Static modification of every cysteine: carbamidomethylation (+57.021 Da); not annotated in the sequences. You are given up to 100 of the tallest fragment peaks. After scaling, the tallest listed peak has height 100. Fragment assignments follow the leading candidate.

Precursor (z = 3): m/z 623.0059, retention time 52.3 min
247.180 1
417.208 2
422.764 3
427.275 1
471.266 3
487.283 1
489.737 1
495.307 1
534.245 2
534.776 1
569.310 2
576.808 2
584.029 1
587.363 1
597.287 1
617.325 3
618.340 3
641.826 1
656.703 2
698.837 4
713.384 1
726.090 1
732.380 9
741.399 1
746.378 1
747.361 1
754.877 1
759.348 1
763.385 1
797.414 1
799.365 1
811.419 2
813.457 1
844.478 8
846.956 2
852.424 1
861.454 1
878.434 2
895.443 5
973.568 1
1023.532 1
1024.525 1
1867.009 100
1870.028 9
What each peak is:
y7	844.48
b4	471.27
b5	618.34
b6	732.38
b7	895.44
b8	1023.53
b12^2+	754.88
b13^2+	811.42
parent-NH3^3+	617.33
parent	1867.01
ID: SRLNFNYKQEDLIVK
Estimated probability: 99%
Chemical formula: C84H135N23O25 | Calculated mass: 1865.9999 Da | Precursor error: -2.2 ppm | Share of listed intensity explained: 70% | Bonds covered: 7 of 14 | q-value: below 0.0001 | Protein: Alginate export (SAMN05444388_102158, A0A1M5ILD4) | Species: Flavobacterium johnsoniae | Neutral mass: 1865.996 Da | Residues whose order the peaks leave open: S1-N4, Q9-L12, V14-K15

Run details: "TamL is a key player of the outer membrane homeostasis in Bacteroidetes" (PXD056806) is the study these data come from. The sample originates from Flavobacterium johnsoniae. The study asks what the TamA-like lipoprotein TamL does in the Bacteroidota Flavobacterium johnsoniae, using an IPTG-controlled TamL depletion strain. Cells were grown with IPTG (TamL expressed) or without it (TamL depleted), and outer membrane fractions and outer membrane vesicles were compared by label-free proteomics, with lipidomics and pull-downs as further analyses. Sample conditions: medium: CYE medium. Proteins were digested with trypsin. The measurements were made on timsTOF Pro.